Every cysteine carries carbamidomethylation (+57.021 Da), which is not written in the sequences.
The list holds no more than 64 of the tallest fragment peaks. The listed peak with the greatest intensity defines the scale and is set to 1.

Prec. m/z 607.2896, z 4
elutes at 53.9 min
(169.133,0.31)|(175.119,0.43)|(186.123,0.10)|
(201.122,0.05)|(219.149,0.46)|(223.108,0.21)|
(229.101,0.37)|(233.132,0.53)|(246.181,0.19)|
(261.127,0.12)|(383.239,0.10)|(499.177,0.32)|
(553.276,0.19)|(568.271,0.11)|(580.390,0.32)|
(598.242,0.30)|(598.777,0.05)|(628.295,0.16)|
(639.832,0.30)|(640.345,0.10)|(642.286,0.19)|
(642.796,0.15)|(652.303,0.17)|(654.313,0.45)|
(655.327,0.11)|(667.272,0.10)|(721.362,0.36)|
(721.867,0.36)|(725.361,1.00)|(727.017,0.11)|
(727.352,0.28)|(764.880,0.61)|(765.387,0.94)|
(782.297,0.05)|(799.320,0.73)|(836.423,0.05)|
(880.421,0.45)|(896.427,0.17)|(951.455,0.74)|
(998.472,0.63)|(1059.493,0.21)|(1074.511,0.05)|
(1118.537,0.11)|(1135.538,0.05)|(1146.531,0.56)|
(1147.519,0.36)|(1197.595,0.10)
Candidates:
1) VPGDNDSNVSYSQDRYVFHVK | 0.90
Chemical formula: C106H156N30O36
Mass error: -0.2 ppm
Matched intensity: 34%
Bond coverage: 7 of 20
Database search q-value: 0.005
Organism: Arabidopsis thaliana
Residues the ladder does not order: V1-D6, S7-N8, S12-F18, V20-K21
Assigned peaks:
m/z 169.13: a2
m/z 246.18: y2
m/z 383.24: y3
m/z 499.18: internal-PGDND
m/z 598.24: b6
m/z 639.83: y10²⁺
m/z 667.27: b7-H2O
m/z 721.36: y11²⁺
m/z 721.87: y11²⁺ isotope
m/z 764.88: y12²⁺
m/z 765.39: y12²⁺ isotope
m/z 782.30: b8-NH3
m/z 799.32: b8

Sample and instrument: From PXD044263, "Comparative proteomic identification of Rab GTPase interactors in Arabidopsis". Sample organism: Arabidopsis thaliana. Proteins were digested with trypsin. The instrument in this experiment was Q Exactive.